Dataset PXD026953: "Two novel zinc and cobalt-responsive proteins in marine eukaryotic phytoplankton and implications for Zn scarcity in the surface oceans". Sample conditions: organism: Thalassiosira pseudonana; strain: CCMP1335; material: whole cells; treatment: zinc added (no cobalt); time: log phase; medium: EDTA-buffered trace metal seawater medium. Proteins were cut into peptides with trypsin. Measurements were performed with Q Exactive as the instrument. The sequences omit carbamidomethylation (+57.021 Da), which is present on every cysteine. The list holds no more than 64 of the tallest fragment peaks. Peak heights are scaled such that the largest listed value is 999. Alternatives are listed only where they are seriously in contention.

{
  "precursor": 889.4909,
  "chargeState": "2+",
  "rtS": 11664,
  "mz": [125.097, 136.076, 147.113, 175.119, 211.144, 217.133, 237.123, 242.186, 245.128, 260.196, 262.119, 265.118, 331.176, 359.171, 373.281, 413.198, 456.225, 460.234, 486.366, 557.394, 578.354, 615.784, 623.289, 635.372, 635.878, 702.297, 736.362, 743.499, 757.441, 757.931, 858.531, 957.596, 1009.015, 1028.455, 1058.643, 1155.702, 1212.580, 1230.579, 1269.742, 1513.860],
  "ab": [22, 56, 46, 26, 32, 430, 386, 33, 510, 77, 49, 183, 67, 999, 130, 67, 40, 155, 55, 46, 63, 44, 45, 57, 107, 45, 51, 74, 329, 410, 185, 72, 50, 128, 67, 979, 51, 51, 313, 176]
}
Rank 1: TYPFNPTVDSVAIILK (confident)
PTMs: none
Monoisotopic mass: 1776.9662 Da
Error: +0.6 ppm
Bonds covered: 12 of 15
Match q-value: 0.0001
Order not fixed by the main ion series: T1-Y2, P3-F4, S10-V11
Peak labels:
Imm-Y 136.08
y1 147.11
int PF-28 217.13
a2 237.12
y2-18 242.19
int PF 245.13
y2 260.20
int FN 262.12
b2 265.12
int PFN 359.17
y3 373.28
int PFNP 456.23
y4 486.37
y5 557.39
y11^2 578.35
b5 623.29
y12^2 635.37
y7 743.50
y14^2 757.44
y8 858.53
y9 957.60
y10 1058.64
y11 1155.70
y12 1269.74
y14 1513.86